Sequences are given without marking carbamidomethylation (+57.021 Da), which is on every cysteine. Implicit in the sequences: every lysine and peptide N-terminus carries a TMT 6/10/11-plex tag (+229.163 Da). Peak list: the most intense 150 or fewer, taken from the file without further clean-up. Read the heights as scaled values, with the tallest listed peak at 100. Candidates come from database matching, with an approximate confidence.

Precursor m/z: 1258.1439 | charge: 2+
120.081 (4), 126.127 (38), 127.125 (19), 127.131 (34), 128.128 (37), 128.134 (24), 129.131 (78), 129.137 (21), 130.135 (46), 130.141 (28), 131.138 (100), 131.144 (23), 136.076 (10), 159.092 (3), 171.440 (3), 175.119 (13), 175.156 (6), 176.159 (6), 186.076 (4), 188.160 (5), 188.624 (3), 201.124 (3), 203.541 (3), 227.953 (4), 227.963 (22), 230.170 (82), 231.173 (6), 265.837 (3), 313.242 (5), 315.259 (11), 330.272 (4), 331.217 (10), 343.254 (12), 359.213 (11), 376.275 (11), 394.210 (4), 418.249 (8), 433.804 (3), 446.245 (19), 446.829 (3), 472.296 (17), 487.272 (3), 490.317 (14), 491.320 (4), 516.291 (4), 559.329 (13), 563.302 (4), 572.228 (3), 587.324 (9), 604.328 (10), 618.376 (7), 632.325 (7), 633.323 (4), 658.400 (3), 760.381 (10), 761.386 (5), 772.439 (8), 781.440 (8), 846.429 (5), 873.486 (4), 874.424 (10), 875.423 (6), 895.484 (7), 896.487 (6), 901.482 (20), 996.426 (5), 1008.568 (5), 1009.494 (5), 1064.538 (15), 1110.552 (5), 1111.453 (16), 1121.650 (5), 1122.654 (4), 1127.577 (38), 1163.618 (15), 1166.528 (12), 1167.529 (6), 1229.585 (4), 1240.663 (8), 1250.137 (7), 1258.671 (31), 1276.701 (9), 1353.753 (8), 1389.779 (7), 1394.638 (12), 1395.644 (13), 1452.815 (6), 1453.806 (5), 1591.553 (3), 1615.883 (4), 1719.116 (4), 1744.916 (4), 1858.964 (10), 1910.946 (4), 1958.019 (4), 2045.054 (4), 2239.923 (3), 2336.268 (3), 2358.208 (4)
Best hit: ESWQNYELDLINYQNK (confident)
Elemental formula: C108[13C]8H173N25[15N]2O35
Matched intensity: 63%
Backbone bonds with an ion: 13 of 15
From protein: Dynein heavy chain, cytoplasmic (Dhc64C, P37276)
Protein positions: 1458-1473
Species: Drosophila melanogaster
Peaks accounted for: {"376.275": "y1", "490.317": "y2", "618.376": "y3", "781.440": "y4", "895.484": "y5", "1008.568": "y6", "1121.650": "y7", "359.213": "b1", "446.245": "b2", "632.325": "b3", "760.381": "b4", "874.424": "b5", "1166.528": "b7", "1394.638": "b9", "331.217": "a1", "418.249": "a2", "604.328": "a3", "846.429": "a5", "136.076": "Y immonium", "159.092": "W immonium", "230.170": "whole tag", "126.127": "reporter", "127.125": "reporter", "127.131": "reporter", "128.128": "reporter", "128.134": "reporter", "129.131": "reporter", "129.137": "reporter", "130.135": "reporter", "130.141": "reporter", "131.138": "reporter", "131.144": "reporter", "231.173": "whole tag isotope", "491.320": "y2 isotope", "633.323": "b3 isotope", "761.386": "b4 isotope", "875.423": "b5 isotope", "896.487": "y5 isotope", "1122.654": "y7 isotope", "1167.529": "b7 isotope", "1395.644": "b9 isotope"}

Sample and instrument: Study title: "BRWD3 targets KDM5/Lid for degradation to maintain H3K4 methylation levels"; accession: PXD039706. Organism(s): Drosophila melanogaster. Sample details: material: embryos; time: 18-24 h after egg laying; extract: anti-HA immunoprecipitation; mixed conditions: BRWD3-HA IP and Oregon-R control IP, 3 replicates each. Peptides were generated by digestion with trypsin. Fragment spectra were generated by HCD and measured on Orbitrap Fusion.